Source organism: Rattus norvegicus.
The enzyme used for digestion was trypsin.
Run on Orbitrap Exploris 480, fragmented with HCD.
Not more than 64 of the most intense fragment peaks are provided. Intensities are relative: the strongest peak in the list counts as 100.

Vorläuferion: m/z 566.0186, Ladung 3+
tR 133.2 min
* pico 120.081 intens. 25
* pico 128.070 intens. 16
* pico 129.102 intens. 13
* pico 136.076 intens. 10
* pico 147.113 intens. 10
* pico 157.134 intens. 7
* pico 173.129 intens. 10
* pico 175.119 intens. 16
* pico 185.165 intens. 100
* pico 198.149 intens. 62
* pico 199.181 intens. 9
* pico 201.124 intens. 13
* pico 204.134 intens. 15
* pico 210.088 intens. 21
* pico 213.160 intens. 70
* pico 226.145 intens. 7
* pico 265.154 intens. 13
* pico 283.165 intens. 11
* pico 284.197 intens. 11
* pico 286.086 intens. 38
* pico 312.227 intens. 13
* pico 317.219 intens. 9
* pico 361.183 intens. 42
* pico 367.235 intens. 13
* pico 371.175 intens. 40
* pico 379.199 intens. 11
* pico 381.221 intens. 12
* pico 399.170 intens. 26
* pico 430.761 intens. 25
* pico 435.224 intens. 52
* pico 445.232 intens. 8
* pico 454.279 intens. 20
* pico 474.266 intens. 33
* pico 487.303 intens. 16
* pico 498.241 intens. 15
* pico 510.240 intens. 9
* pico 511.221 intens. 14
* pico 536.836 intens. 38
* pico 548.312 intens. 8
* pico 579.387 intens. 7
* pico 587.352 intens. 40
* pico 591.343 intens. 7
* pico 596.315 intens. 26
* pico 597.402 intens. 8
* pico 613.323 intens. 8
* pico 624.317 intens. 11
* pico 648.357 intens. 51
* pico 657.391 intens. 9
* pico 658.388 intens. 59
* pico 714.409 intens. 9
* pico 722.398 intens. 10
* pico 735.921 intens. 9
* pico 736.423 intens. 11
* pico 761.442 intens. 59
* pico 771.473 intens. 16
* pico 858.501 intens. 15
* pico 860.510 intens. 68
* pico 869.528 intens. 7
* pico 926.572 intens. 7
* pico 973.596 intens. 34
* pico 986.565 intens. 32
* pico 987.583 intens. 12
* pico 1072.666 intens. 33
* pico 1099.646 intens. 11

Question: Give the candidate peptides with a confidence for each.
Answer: {"LVALTVLGASLALLGER": "99%"}

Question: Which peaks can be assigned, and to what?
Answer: y1 175.119; y3 361.183; y4 474.266; y5 587.352; y6 658.388; y7 771.473; y8 858.501; y10 986.565; y11 1099.646; b2 213.160; b3 284.197; b6 597.402; y12-NH3++ 591.343; b6-H2O 579.387; a2 185.165

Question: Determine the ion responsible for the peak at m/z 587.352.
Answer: m/z 587.352: y5, the last 5 residues (LLGER), charge 1+.

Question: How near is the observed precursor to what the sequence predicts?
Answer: Calculated m/z: 566.0171; error: +2.7 ppm.

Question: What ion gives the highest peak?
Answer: m/z 185.165 is a2: the first 2 residues (LV), charge 1+, minus CO.

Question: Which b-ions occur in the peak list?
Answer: b2, b3 and b6.